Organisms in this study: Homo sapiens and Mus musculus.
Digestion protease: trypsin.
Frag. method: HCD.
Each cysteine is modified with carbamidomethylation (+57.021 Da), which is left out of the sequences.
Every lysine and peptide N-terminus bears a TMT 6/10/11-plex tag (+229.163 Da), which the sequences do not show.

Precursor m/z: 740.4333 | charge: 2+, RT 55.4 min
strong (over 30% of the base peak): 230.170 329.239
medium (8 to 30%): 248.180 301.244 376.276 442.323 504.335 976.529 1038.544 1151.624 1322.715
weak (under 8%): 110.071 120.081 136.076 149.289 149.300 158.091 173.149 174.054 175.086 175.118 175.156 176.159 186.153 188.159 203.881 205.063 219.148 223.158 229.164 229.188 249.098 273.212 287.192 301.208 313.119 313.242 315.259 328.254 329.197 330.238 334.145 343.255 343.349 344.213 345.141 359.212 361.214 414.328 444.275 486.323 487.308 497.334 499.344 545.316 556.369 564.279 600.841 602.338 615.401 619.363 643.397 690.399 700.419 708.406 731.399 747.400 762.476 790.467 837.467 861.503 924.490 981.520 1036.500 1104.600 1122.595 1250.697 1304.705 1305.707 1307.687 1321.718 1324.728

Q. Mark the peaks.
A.
* 376.276 = y1
* 504.335 = y2
* 619.363 = y3
* 690.399 = y4
* 837.467 = y5
* 981.520 = y7
* 1038.544 = y8
* 1151.624 = y9
* 329.239 = b1
* 442.323 = b2
* 499.344 = b3
* 556.369 = b4
* 643.397 = b5
* 790.467 = b6
* 861.503 = b7
* 976.529 = b8
* 486.323 = y2-H2O
* 487.308 = y2-NH3
* 602.338 = y3-NH3
* 301.244 = a1
* 414.328 = a2
* 615.401 = a5
* 762.476 = a6
* 120.081 = imm. F
* 230.170 = tag ion

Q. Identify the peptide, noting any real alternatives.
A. VLGGSFADQK - confident

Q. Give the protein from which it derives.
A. Ubiquitin carboxyl-terminal hydrolase 9X (USP9X, Q93008, Homo sapiens), residues 1713 to 1722; number of other genes with the same peptide: 3.